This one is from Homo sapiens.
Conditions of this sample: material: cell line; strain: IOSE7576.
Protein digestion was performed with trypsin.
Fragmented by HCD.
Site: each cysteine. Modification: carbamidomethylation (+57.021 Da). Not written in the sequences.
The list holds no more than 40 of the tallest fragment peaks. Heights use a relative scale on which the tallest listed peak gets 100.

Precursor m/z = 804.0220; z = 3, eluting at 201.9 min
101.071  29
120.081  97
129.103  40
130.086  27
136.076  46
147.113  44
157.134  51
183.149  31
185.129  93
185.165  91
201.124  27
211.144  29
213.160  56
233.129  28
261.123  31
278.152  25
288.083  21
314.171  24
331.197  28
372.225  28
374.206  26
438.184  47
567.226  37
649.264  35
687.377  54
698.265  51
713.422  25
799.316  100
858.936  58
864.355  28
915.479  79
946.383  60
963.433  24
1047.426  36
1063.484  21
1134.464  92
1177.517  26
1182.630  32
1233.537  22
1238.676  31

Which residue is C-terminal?
K, lysine.

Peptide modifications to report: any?
None.

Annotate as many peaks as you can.
101.071 Q immonium | 120.081 F immonium | 129.103 y1-H2O | 130.086 y1-NH3 | 136.076 Y immonium | 147.113 y1 | 157.134 a2 | 185.129 b2 | 233.129 internal PY-CO | 261.123 internal PY | 278.152 y2 | 314.171 b3 | 374.206 internal PYL | 438.184 y3 | 567.226 y4 | 649.264 internal PYLCD | 687.377 b6 | 698.265 y5 | 799.316 y6 | 946.383 y7 | 1047.426 y8 | 1134.464 y9 | 1177.517 b10 | 1233.537 y10

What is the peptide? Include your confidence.
LAEPYLCDSQVSTFTMECMK
ID confidence: 99%
Next best: nothing close

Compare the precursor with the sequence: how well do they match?
The calculated m/z comes out at 804.0193, for an error of +3.4 ppm.

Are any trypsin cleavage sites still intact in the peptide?
No, none.

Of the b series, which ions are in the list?
b2, b3, b6 and b10.

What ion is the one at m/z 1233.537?
The identity of the m/z 1233.537 peak is y10: the last 10 residues (VSTFTMECMK), charge 1+.